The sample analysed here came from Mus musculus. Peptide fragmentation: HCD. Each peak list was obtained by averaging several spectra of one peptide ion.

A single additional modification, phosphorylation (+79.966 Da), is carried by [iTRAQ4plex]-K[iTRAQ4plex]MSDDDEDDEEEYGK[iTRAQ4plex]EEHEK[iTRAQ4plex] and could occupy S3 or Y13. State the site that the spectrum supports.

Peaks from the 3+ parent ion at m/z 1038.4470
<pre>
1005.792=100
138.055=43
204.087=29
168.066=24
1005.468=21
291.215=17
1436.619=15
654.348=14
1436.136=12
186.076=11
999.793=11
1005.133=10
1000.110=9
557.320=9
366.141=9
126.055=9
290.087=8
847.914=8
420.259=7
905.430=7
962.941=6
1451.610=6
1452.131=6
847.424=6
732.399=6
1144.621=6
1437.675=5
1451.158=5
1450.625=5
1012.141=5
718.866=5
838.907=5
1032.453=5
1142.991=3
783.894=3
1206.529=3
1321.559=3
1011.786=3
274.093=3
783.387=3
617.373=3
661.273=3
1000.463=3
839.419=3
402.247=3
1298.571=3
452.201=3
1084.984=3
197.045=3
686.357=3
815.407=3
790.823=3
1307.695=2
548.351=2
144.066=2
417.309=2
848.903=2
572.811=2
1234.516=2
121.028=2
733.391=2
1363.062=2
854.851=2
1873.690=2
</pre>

y8++ at 654.348, y11++ at 847.914 and y12++ at 905.430 can be matched with the modification on S3, but not with it on Y13. The modification is on S3: [iTRAQ4plex]-K[iTRAQ4plex]MS[Phospho]DDDEDDEEEYGK[iTRAQ4plex]EEHEK[iTRAQ4plex].

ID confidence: high
Fragment annotation: {"y1": 291.215, "y2-H2O": 402.247, "b1": 417.309, "y2": 420.259, "b2": 548.351, "y3": 557.320, "y7++": 572.811, "b3-H3PO4": 617.373, "y8++": 654.348, "b9-H3PO4++": 661.273, "y4": 686.357, "y9++": 718.866, "b4-H3PO4": 732.399, "b4-H3PO4 isotope": 733.391, "y10++": 783.387, "y10++ isotope": 783.894, "y5": 815.407, "y11-H2O++": 838.907, "y11-NH3++": 839.419, "b5-H3PO4": 847.424, "y11++": 847.914, "b12-H3PO4++": 854.851, "y12++": 905.430, "y13++": 962.941, "parent-H3PO4+++": 1005.792, "parent-H2O+++": 1032.453, "y15++": 1084.984, "y7": 1144.621, "b8-H3PO4": 1206.529, "y18-H3PO4++": 1234.516, "b18-H3PO4++": 1298.571, "y8": 1307.695, "b9-H3PO4": 1321.559, "b19-H3PO4++": 1363.062, "b10-H3PO4": 1450.625, "b10-H3PO4 isotope": 1451.610}